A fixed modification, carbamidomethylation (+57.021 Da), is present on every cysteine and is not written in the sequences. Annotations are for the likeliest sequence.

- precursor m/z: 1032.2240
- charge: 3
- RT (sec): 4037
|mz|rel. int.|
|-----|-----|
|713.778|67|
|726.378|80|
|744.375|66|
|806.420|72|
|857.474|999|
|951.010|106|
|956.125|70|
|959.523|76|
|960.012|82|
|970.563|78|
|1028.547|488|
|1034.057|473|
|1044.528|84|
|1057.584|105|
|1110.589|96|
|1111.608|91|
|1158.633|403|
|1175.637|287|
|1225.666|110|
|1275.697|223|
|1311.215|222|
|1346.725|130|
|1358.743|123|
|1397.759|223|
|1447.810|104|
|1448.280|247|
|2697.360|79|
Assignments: 726.378 (b8-H2O), 744.375 (b8), 857.474 (y9), 959.523 (b20-H2O^2), 960.012 (b20-NH3^2), 970.563 (y10), 1028.547 (b10), 1057.584 (y11), 1110.589 (b23-NH3^2), 1111.608 (y23^2), 1158.633 (y12), 1175.637 (y24^2), 1275.697 (y26^2), 1311.215 (y27^2), 1346.725 (y28^2), 1358.743 (y14)
Sequence: AQTTAATVQRPGPGQTGLTVTSLPATASPVSK isolated at M+1, fairly confident, 90%
Monoisotopic mass: 3092.6466 Da | Cleavages seen: 11 of 31 | Residues the ladder does not order: A1-T4, T7-V8, P11-L18, T19-V20, P24-K32

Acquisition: Organism(s): Homo sapiens. The sample: strain: U2OS; treatment: hydroxyurea; time: 2 h; extract: His10-SUMO-2 conjugate purification (denaturing). Enzyme: trypsin. Precursor fragmentation: HCD.